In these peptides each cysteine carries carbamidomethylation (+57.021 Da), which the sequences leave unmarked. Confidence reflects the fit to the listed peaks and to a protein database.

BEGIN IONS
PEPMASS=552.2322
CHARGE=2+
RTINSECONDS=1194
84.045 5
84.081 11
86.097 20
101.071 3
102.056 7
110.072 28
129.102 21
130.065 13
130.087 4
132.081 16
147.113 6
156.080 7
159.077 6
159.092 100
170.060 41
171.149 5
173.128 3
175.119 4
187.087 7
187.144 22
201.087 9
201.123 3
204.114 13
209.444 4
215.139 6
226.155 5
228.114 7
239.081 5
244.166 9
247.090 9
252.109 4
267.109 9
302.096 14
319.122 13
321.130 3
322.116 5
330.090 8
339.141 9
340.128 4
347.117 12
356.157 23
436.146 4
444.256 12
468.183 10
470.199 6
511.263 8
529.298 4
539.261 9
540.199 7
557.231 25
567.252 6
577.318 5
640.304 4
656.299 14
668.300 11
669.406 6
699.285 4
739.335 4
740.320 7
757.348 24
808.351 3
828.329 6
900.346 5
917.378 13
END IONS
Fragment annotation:
356.157 → y3 +HEA
470.199 → y4 +N
557.231 → y5 +S
656.299 → y6 +V
757.348 → y7 +T
917.378 → y8 +C
347.117 → b2 +WC
201.087 → y2-H2O
540.199 → y5-NH3
739.335 → y7-H2O
740.320 → y7-NH3
900.346 → y8-NH3
319.122 → a2
173.128 → internal-TV-CO
201.123 → internal-TV
252.109 → internal-NH
267.109 → internal-HE
321.130 → internal-SNH-H2O
339.141 → internal-SNH
468.183 → internal-SNHE
84.045 → E-H2O immonium
102.056 → E immonium
110.072 → H immonium
159.092 → W immonium
Proposed peptide: WCTVSNHEA
Reliability: near certain, 99%
Chemical formula: C46H66N14O16S
Calculated monoisotopic mass: 1102.4502 Da
Error: -0.3 ppm
Cleavages seen: 6 of 8
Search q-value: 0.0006
Order not fixed by the main ion series: H7-A9

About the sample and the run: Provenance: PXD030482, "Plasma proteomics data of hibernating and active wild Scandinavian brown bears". Sample organism: Ursus arctos arctos. Sample conditions: material: blood plasma (EDTA); extract: 50K MWCO filter permeate. Cleaved with trypsin. MS2 spectra: HCD, acquired on Q Exactive HF.